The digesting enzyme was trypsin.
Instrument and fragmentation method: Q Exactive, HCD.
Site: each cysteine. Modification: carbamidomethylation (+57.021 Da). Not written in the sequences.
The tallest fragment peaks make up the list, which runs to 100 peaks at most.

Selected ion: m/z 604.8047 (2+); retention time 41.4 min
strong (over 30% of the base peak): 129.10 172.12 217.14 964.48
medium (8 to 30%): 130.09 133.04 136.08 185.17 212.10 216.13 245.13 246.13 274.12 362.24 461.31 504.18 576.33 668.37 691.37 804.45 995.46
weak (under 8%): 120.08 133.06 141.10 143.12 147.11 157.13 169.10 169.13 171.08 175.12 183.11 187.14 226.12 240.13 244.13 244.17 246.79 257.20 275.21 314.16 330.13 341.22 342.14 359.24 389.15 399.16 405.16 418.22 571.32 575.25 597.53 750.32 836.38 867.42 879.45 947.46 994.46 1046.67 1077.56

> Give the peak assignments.
| m/z | ion |
|---|---|
| 147.11 | y1 |
| 275.21 | y2 |
| 362.24 | y3 |
| 461.31 | y4 |
| 576.33 | y5 |
| 691.37 | y6 |
| 804.45 | y7 |
| 964.48 | y8 |
| 1077.56 | y9 |
| 245.13 | b2 |
| 405.16 | b3 |
| 129.10 | y1-H2O |
| 130.09 | y1-NH3 |
| 257.20 | y2-H2O |
| 947.46 | y8-NH3 |
| 217.14 | a2 |
| 216.13 | int(SK) |
| 246.13 | int(IC-CO) |
| 274.12 | int(IC) |
| 330.13 | int(DDV) |
| 389.15 | int(CLD) |
| 504.18 | int(CLDD) |
| 133.04 | Imm-C(cam) |

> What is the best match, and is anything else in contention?
MICLDDVSKK
How sure: confident
Other contenders: none

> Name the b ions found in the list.
b2 and b3.